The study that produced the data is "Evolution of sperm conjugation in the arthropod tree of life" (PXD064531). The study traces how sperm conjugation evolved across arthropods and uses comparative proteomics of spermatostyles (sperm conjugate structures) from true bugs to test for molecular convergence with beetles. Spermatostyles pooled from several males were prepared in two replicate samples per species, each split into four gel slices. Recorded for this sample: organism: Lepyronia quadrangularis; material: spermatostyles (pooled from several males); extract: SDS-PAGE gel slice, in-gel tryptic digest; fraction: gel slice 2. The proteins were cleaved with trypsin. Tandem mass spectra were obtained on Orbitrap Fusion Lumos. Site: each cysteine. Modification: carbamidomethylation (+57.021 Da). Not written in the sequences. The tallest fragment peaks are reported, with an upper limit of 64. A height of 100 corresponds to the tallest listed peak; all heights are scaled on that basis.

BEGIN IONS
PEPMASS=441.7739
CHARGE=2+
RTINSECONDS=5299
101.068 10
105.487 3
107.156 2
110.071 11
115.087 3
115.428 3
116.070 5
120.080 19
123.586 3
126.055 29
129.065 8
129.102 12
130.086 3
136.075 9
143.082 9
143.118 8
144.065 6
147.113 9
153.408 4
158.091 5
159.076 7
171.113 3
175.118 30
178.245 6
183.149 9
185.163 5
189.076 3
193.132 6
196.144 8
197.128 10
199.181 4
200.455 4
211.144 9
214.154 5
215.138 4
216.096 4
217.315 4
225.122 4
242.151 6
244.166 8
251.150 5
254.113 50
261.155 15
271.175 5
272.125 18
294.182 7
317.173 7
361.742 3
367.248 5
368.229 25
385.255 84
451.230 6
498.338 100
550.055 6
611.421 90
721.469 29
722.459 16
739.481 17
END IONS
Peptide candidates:
- (+42.01)-TQILPIR: 99%
Chemical formula: C40H71N11O11
Theoretical neutral mass: 881.5335 Da
Mass error: -0.2 ppm
Matched intensity: 61%
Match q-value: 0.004
Observed mass: 881.533 Da
Stretches of unproven order: P5-I6
Interpreted peaks: a1 (116.070), b1 (144.065), y1-NH3 (158.091), y1 (175.118), LP-CO internal (183.149), LP internal (211.144), QI-CO internal (214.154), QI internal (242.151), b2-H2O (254.113), y2-NH3 (271.175), b2 (272.125), y3-NH3 (368.229), y3 (385.255), y4 (498.338), y5 (611.421), y6-NH3 (722.459), y6 (739.481)